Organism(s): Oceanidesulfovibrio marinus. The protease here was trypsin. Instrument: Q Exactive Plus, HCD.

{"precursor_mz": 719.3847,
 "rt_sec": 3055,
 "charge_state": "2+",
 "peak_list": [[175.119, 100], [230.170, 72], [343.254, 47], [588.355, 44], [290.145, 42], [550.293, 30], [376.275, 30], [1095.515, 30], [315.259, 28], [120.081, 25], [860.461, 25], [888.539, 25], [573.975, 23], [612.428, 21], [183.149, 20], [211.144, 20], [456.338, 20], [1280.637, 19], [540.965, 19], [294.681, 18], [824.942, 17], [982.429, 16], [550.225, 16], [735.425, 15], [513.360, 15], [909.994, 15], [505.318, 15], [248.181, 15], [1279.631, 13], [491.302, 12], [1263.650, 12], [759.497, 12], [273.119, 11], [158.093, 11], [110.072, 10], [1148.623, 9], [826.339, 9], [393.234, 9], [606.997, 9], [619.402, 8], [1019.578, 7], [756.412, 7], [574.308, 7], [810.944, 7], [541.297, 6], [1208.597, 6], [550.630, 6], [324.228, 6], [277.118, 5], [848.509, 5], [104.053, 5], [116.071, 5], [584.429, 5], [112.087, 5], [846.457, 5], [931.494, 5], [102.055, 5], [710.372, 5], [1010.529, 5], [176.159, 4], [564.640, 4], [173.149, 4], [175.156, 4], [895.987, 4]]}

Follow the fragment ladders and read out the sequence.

With a charge of 2+, the precursor at m/z 719.3847 amounts to 1436.755 Da as a neutral molecule.

Here is the y series, read from the C-terminus and starting from water plus a proton (19.018):
y1 175.119: +156.101 = R
y2 290.145: +115.026 = D
y4 550.225: +260.080 = possibly E + M (order not shown)
y6 826.339: +276.114 = possibly E + F (order not shown)
y? 982.429: +156.090 = possibly R, or G + V (order not shown)
y? 1095.515: +113.086 = L/I
What remains between the final y ion and the whole peptide (MH+)? 342.25 = L/I with the terminal +229.16

b series, reading in from the N-terminus, initial value a proton (1.007):
b1 343.254: +342.247 = L/I with the terminal +229.16
b2 456.338: +113.084 = L/I
b3 513.360: +57.022 = G
b4 612.428: +99.068 = V
b5 759.497: +147.069 = F
b6 888.539: +129.042 = E
b7 1019.578: +131.039 = M
b8 1148.623: +129.045 = E
b9 1263.650: +115.027 = D
Whole peptide (MH+, less water) minus the last b ion: 156.10 = R

Matched to [+229.1629]-ILGVFEMEDR, 1436.754 Da calc. The masses do not tell L from I, so that choice is not read from the ladders.

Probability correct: 99%
Peak labels: 102.055 (imm E); 104.053 (imm M); 112.087 (imm R-NH3); 120.081 (imm F); 158.093 (y1-NH3); 175.119 (y1); 230.170 (whole tag); 273.119 (y2-NH3); 277.118 (FE internal); 290.145 (y2); 315.259 (a1); 343.254 (b1); 456.338 (b2); 513.360 (b3); 550.225 (y4); 584.429 (a4); 612.428 (b4); 710.372 (prec-H2O^2); 759.497 (b5); 826.339 (y6); 888.539 (b6); 982.429 (y8); 1019.578 (b7); 1095.515 (y9); 1148.623 (b8); 1263.650 (b9)